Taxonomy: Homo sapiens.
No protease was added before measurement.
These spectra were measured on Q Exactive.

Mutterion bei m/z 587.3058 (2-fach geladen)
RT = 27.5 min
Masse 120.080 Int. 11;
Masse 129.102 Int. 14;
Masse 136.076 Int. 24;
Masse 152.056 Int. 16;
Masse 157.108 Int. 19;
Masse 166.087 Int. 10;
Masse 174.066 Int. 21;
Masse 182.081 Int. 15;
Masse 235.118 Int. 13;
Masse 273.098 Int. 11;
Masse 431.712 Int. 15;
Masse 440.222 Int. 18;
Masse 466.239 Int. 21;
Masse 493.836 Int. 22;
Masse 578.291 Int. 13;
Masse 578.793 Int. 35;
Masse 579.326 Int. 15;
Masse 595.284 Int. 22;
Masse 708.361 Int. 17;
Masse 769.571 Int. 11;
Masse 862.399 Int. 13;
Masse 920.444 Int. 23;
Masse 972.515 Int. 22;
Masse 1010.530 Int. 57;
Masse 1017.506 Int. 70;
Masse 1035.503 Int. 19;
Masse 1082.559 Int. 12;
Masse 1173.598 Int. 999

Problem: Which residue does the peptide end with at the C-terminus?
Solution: The residue is tyrosine (Y).

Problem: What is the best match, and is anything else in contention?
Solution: RPPDEQRLY (prob. 0.99)

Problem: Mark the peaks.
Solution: 136.076 = immonium Y, 182.081 = y1, 431.712 = b7-NH3(2+), 440.222 = b7(2+), 466.239 = b4, 578.291 = parent-H2O(2+), 578.793 = parent-NH3(2+), 579.326 = y4, 595.284 = b5, 708.361 = y5, 920.444 = y7, 1017.506 = y8, 1173.598 = parent

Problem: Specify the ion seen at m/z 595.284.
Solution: m/z: 595.284 | Ion: b5 | Description: the first 5 residues (RPPDE), charge 1+

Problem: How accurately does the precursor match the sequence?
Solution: From the calculated m/z, 587.3042, an error of +2.7 ppm follows.

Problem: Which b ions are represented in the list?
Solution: b4, b5 and b7.